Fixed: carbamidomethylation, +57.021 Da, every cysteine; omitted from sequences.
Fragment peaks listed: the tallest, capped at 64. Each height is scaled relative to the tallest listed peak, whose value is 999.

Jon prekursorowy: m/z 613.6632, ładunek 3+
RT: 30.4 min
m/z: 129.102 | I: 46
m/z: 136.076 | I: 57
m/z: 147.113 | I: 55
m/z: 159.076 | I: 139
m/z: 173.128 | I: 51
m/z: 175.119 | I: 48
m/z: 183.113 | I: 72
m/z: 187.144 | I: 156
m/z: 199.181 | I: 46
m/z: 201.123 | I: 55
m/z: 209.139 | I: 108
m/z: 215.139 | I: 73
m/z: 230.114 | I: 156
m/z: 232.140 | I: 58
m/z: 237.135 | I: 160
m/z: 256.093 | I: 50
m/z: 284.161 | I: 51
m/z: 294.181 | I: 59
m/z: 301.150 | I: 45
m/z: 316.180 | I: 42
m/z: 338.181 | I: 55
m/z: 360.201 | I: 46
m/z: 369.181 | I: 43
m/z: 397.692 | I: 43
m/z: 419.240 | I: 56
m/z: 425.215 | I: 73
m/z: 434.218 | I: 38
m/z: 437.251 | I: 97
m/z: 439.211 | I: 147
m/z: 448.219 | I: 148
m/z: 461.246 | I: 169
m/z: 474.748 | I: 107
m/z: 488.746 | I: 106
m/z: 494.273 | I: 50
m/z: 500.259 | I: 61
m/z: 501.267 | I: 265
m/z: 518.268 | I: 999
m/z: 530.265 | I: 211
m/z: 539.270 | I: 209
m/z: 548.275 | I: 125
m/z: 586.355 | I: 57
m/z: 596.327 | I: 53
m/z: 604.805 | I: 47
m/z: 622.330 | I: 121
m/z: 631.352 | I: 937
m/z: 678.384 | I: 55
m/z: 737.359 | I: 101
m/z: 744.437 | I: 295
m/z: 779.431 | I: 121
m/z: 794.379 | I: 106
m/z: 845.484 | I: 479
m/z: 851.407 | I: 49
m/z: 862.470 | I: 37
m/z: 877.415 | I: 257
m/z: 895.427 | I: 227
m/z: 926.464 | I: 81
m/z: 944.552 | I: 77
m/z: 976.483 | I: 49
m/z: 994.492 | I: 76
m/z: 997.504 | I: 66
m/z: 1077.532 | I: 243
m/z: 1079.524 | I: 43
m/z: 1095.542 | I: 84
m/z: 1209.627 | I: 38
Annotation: y1 = 175.12, y2 = 232.14, y3 = 360.20, y4 = 461.25, y5 = 518.27, y6 = 631.35, y6^2 = 316.18, y7 = 744.44, y8 = 845.48, y9 = 944.55, y15^3 = 501.27, b2 = 237.14, b3 = 338.18, b4 = 437.25, b5 = 494.27, b6 = 622.33, b7 = 737.36, b7^2 = 369.18, b8 = 794.38, b8^2 = 397.69, b9 = 895.43, b9^2 = 448.22, b10 = 994.49, b11 = 1095.54, b11^2 = 548.28, y5-H2O = 500.26, b4-H2O = 419.24, b9-H2O = 877.42, b9-H2O^2 = 439.21, b10-H2O = 976.48, b10-H2O^2 = 488.75, b11-H2O = 1077.53, b11-H2O^2 = 539.27, a2 = 209.14, int GT = 159.08, int VT-CO = 173.13, int VT-H2O = 183.11, int TI-CO = 187.14, int VT = 201.12, int TI = 215.14, int TQ = 230.11
Best hit: HVTVGQDGTVTIIGTQGR, probability 0.99
Modified residues: none; Elemental formula: C77H131N25O27; Monoisotopic mass: 1837.9646 Da; Precursor error: +1.7 ppm; Bond coverage: 16 of 17; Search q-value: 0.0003; From protein: Uncharacterized protein (PSYICH_LOCUS1754, A0A9P0CJC7); Position in protein: 23-40; Protein's organism: Psylliodes chrysocephalus; Precursor neutral mass: 1837.968 Da; Residues the ladder does not order: H1-V2

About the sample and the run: Derived from Psylliodes chrysocephalus. Recorded for this sample: material: whole body, adult females (pool of 4). Peptides were produced with trypsin as the protease. Data were collected with HCD fragmentation on Q Exactive.